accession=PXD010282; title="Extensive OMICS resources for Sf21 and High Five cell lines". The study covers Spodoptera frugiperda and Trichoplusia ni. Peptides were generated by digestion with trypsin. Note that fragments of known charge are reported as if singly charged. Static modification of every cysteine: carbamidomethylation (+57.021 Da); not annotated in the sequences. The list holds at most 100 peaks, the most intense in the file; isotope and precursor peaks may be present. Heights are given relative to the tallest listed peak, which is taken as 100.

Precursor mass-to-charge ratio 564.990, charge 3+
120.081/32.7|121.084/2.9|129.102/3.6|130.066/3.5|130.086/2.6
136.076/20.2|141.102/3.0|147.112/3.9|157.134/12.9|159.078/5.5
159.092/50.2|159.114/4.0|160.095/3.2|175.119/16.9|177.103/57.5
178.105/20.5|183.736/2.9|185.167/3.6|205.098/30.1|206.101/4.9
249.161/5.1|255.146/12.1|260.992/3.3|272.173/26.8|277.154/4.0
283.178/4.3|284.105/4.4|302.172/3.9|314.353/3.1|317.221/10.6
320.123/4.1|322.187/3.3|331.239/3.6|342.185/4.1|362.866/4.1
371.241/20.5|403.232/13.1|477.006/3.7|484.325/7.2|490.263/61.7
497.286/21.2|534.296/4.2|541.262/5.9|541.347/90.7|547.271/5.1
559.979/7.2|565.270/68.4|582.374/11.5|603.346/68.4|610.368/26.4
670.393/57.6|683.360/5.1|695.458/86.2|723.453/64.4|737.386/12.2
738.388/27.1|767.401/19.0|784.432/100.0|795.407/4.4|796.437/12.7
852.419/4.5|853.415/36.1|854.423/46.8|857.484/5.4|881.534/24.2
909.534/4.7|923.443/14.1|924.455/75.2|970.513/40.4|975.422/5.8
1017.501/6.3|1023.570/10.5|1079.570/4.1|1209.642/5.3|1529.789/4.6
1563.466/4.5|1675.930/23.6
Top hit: RKPDLLWNEGLVPR
Certainty: near certain, 99%
Mods: none
Share of listed intensity explained: 47%
From protein: E3 ubiquitin-protein ligase (LOC113507692, A0A7E5WZW1)
Taxon: Trichoplusia ni
Peak annotations:
* 159.09 = imm W
* 160.10 = imm W iso1
* 175.12 = y1
* 255.15 = y2-NH3
* 272.17 = y2
* 371.24 = y3
* 484.33 = y4
* 497.29 = b4
* 541.35 = y5
* 582.37 = a5
* 610.37 = b5
* 670.39 = y6
* 695.46 = a6
* 723.45 = b6
* 767.40 = y7-NH3
* 784.43 = y7
* 881.53 = a7
* 909.53 = b7
* 970.51 = y8
* 1023.57 = b8
* 1209.64 = b10